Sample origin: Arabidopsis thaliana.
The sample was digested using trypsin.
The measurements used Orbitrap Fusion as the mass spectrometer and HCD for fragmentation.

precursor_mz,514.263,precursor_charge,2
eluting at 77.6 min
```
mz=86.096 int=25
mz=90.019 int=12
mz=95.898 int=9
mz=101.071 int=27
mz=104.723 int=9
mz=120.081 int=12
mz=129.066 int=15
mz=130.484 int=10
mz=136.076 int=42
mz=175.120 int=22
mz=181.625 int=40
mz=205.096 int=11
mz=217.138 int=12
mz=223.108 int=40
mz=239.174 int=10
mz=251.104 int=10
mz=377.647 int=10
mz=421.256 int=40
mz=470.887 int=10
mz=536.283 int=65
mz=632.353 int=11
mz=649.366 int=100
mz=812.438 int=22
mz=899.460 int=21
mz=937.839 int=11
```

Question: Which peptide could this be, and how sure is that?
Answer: GASYLDFVR, 0.99

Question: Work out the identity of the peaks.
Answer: immonium L/I at 86.096 | a(2) at 101.071 | immonium F at 120.081 | b(2) at 129.066 | immonium Y at 136.076 | y(1) at 175.120 | int SY-CO at 223.108 | int SY at 251.104 | y(3) at 421.256 | y(4) at 536.283 | y(5) at 649.366 | y(6) at 812.438 | y(7) at 899.460

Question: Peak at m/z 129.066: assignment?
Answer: Assignment for m/z 129.066: b(2), i.e. the first 2 residues (GA), charge 1+.

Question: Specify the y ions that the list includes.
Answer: y1, y3, y4, y5, y6 and y7.

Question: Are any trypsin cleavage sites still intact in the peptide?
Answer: No.